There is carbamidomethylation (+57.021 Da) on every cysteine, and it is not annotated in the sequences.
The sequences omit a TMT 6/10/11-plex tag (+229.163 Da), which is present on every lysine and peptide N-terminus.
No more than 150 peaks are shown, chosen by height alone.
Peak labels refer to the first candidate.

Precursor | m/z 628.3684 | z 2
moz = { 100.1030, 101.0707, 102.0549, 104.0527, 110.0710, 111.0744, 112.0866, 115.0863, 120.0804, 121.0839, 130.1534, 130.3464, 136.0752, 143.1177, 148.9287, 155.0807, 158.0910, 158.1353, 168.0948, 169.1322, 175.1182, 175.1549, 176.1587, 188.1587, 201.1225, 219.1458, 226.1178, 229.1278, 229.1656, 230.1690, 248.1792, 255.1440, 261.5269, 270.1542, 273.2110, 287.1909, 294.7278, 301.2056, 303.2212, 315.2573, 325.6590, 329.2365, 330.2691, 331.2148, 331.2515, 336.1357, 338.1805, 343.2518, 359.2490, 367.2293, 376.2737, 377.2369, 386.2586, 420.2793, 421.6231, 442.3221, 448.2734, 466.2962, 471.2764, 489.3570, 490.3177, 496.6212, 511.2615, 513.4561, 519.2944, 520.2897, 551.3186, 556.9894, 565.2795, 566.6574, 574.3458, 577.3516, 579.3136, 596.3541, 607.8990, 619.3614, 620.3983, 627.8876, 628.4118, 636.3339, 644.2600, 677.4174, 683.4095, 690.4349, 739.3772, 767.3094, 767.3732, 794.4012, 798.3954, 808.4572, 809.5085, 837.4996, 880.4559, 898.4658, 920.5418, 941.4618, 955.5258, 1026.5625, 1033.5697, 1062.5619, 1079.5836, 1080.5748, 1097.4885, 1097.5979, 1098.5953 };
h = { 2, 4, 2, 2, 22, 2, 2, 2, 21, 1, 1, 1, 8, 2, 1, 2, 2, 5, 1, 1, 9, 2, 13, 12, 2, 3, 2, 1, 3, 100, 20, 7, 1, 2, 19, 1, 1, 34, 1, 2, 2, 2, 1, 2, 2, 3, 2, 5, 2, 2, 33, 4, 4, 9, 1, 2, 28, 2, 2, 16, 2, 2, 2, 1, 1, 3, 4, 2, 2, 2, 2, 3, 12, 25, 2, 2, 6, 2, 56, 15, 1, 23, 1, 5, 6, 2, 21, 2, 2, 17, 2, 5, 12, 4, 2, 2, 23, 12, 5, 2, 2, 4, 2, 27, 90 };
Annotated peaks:
376.27  y1
489.36  y2
620.40  y3
677.42  y4
808.46  y5
955.53  y6
301.21  b1
448.27  b2
579.31  b3
636.33  b4
767.37  b5
880.46  b6
359.25  y1-NH3
273.21  a1
420.28  a2
551.32  a3
739.38  a5
619.36  precursor-H2O 2+
336.14  FMG internal
104.05  imm. M
120.08  imm. F
230.17  tag ion
121.08  imm. F 13C
Match: AFMGMLK
Reliability: very strong, 99%
Could also be: none
Elemental formula: C52[13C]8H100N10[15N]2O12S2
Share of listed intensity explained: 47%
Bond coverage: 6 of 6
Observed mass: 1254.722 Da
Order taken from the database: none

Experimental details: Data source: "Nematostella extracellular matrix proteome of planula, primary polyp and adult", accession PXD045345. Taxon: Nematostella vectensis. Sample details: material: decellularized mesoglea (extracellular matrix). Enzyme used for proteolysis: trypsin. Instrument used: Q Exactive.